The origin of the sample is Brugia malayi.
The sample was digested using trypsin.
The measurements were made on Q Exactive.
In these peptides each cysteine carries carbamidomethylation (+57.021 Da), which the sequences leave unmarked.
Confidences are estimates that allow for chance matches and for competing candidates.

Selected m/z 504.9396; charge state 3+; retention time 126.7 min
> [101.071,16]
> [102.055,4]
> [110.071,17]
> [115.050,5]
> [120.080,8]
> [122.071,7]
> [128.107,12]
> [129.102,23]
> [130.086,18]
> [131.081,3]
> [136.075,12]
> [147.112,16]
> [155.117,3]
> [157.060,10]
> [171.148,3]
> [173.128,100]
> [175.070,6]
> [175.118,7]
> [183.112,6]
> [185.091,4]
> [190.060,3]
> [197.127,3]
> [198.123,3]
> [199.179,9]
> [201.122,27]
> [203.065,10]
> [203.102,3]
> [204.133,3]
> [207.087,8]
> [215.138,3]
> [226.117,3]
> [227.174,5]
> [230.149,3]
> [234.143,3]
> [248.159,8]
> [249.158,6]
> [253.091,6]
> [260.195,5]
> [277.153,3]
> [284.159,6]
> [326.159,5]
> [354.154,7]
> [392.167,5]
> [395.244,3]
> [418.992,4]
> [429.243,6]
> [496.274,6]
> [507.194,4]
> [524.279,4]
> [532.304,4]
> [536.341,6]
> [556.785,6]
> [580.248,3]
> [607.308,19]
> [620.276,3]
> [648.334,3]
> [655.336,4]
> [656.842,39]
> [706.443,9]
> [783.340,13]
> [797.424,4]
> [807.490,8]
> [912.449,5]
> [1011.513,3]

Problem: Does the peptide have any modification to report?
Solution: No reportable modification.

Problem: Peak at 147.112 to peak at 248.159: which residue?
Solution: Gap: 101.047 | Match: threonine (T) | Residue mass: 101.048

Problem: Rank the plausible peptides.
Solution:
* TVVTTVDHQGNITK (near certain)

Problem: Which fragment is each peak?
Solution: 173.128: a2, 656.842: y12(2+), 201.122: b2, 129.102: y1-H2O, 607.308: y11(2+), 130.086: y1-NH3, 110.071: Imm-H, 147.112: y1, 101.071: Imm-Q, 248.159: y2, 556.785: y10(2+), 183.112: b2-H2O, 253.091: DH internal, 912.449: y8, 797.424: y7, 185.091: TT-H2O internal, 532.304: y5, 215.138: IT internal, 203.102: TT internal, 197.127: IT-H2O internal, 648.334: y12-NH3(2+), 1011.513: y9, 230.149: y2-H2O